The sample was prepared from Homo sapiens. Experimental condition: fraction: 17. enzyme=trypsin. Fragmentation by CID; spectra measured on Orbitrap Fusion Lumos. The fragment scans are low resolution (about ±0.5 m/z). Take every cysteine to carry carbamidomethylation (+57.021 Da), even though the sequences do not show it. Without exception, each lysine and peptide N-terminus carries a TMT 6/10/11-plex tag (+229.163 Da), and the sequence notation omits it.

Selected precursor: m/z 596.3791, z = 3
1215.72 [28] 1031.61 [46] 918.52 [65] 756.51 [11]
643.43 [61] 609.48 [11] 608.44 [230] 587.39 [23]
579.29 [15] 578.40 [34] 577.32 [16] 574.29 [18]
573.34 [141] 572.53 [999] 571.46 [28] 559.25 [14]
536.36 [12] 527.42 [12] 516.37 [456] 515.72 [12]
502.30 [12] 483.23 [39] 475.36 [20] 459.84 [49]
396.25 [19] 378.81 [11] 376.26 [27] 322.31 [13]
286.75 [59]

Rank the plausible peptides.
LYAPPFILAPVK (99%)

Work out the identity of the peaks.
y3^2+ at 286.75, y1 at 376.26, b6^2+ at 459.84, y2 at 475.36, b7^2+ at 516.37, y3 at 572.53, y3 isotope at 573.34, b3 at 577.32, b9^2+ at 608.44, y4 at 643.43, y5 at 756.51, b6 at 918.52, b7 at 1031.61, b9 at 1215.72